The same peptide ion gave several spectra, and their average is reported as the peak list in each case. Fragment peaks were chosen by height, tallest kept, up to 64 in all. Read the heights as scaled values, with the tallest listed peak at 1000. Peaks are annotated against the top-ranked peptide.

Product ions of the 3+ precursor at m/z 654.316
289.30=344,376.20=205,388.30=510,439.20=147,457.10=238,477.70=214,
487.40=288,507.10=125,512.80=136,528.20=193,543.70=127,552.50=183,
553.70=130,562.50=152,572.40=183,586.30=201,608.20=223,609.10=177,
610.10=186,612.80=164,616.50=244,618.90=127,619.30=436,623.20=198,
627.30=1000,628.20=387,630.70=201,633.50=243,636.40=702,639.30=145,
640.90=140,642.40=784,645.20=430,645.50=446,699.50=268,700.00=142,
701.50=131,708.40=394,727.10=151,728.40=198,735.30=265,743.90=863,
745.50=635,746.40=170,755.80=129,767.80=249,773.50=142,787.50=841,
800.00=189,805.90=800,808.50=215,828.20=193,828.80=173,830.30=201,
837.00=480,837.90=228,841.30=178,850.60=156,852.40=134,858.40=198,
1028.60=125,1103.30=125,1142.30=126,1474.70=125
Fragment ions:
  289.30 y2 +NR
  388.30 y3 +V
  487.40 y4 +V
  616.50 y5 +E
  745.50 y6 +E
  708.40 y12²⁺
  743.90 y13²⁺ +A
  808.50 y14²⁺ +E
  852.40 y15²⁺ +S
  645.50 b6
  552.50 b10²⁺
  1474.70 b13 +IEE
  787.50 b14²⁺ +V
  837.00 b15²⁺ +V
  699.50 y12-H2O²⁺
  528.20 b5-H2O
  627.30 b6-H2O
  828.20 b15-H2O²⁺
  728.40 b7-H2O or y6-NH3
  628.20 b6-H2O iso1
Best candidate: EESEAVTEDLIEEVVNR (99%)
PTMs: none; Formula: C81H133N21O35; Calculated mass: 1959.9273 Da; Explained intensity: 45%; Cleavages seen: 11 of 16

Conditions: The specimen is from Schizosaccharomyces pombe. Peptide fragmentation: CID. Fragment tolerance: 0.5 m/z.